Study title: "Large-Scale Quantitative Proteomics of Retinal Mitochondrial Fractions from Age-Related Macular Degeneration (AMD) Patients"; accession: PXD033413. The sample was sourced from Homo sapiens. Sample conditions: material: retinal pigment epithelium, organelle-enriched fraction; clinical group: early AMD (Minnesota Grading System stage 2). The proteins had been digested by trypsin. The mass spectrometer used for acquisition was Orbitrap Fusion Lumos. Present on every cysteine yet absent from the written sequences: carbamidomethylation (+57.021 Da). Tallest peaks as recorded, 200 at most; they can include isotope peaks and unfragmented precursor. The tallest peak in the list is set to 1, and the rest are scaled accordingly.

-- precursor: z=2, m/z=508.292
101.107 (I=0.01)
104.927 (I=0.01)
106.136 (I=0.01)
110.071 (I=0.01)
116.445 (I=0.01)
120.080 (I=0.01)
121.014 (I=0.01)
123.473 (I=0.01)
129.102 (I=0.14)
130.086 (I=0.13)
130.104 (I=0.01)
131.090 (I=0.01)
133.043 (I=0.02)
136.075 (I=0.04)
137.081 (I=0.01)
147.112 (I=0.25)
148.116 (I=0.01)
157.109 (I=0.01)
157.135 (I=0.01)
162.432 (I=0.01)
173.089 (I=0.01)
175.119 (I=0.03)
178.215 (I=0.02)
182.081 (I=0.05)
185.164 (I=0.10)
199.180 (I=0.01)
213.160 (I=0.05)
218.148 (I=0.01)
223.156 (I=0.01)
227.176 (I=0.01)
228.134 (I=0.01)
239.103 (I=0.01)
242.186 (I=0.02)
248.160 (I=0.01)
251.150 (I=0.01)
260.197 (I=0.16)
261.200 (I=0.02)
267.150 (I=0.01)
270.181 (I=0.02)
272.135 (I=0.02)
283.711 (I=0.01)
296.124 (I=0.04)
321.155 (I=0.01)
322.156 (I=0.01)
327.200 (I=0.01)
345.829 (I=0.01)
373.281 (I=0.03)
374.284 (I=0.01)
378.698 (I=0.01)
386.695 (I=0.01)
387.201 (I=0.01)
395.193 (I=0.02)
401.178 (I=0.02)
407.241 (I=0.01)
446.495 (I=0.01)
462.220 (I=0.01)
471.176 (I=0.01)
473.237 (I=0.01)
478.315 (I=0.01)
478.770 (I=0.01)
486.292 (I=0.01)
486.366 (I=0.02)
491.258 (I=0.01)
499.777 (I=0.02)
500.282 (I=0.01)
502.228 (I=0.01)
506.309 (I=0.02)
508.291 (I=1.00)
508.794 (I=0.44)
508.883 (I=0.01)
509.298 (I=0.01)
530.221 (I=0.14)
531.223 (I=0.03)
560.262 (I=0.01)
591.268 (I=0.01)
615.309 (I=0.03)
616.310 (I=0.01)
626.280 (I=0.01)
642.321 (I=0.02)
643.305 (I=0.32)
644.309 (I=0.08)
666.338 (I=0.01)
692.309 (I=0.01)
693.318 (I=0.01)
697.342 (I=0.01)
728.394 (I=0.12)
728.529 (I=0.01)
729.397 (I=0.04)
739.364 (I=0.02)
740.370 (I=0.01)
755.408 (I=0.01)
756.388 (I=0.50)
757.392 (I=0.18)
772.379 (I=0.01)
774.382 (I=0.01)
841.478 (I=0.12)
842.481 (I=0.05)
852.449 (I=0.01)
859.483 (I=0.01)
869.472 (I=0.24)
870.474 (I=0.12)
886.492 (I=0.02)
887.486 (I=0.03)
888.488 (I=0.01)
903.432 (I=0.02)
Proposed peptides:
1. RDEEILLK - 0.99
Calculated mass: 1014.5710 Da
Matched intensity: 85%
Cleavages seen: 7 of 7
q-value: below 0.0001
Protein match: Rod cGMP-specific 3',5'-cyclic phosphodiesterase subunit alpha (PDE6A, P16499)
Fragment matches:
- 147.11: y1
- 260.20: y2
- 373.28: y3
- 486.37: y4
- 859.48: y7
- 272.14: b2
- 401.18: b3
- 530.22: b4
- 643.31: b5
- 756.39: b6
- 378.70: b6^2
- 869.47: b7
- 129.10: y1-18
- 130.09: y1-17
- 242.19: y2-18
- 626.28: b5-17
- 739.36: b6-17
- 852.45: b7-17
- 502.23: a4
- 615.31: a5
- 728.39: a6
- 841.48: a7
- 499.78: prec-17^2
- 508.29: prec^2
- 199.18: internal IL-28
- 227.18: internal IL
- 101.11: imm(K)
- 130.10: y1-18+i
- 131.09: y1-17+i
- 148.12: y1+i
- 261.20: y2+i
- 374.28: y3+i
- 500.28: prec-17^2+i
- 508.79: prec^2+i
- 509.30: prec^2+2i
- 531.22: b4+i
- 616.31: a5+i
- 644.31: b5+i
- 729.40: a6+i
- 740.37: b6-17+i
- 757.39: b6+i
- 842.48: a7+i
- 870.47: b7+i